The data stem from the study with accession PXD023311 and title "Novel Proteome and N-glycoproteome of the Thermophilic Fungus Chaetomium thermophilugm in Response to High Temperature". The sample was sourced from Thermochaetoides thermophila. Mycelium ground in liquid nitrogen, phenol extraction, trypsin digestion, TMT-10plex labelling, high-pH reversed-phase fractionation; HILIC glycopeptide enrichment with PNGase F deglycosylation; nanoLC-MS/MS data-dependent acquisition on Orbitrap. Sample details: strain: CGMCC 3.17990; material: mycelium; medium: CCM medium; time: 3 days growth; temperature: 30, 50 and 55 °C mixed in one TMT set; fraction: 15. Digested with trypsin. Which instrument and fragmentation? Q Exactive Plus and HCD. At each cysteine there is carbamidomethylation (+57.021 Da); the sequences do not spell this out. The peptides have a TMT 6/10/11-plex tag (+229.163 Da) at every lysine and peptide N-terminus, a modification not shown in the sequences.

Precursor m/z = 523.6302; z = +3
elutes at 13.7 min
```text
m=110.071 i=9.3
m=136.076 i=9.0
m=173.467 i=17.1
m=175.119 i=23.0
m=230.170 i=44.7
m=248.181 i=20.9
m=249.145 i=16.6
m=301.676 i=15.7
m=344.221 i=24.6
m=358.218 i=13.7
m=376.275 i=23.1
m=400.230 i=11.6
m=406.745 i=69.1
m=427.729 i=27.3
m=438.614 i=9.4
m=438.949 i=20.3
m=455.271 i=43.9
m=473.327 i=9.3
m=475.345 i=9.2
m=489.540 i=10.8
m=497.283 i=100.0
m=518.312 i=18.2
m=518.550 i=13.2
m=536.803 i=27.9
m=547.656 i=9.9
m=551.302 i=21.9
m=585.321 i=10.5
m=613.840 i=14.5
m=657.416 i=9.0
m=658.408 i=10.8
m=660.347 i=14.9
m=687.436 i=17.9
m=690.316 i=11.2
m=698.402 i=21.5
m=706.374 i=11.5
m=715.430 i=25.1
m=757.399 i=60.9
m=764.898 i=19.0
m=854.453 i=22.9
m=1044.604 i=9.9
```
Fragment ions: {"y1": 175.119, "y4": 400.230, "y5": 497.283, "y5 2+": 249.145, "y6": 660.347, "y7": 757.399, "y8": 854.453, "y8 2+": 427.729, "b3 2+": 301.676, "b4": 715.430, "b4 2+": 358.218, "b5 2+": 406.745, "b6 2+": 455.271, "b7 2+": 536.803, "b9 2+": 613.840, "b4-NH3": 698.402, "a4": 687.436, "immonium Y": 136.076, "tag ion": 230.170}
Candidate: RESLPPYPGPAR
Match probability: 99%
PTMs: only the fixed ones; Calculated monoisotopic mass: 1567.8674 Da; Precursor error: +0.9 ppm; Cleavages seen: 8 of 11; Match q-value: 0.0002; Protein match: Uncharacterized protein (CTHT_0006400, G0RYE4); Taxon: Chaetomium thermophilum; Neutral mass: 1567.869 Da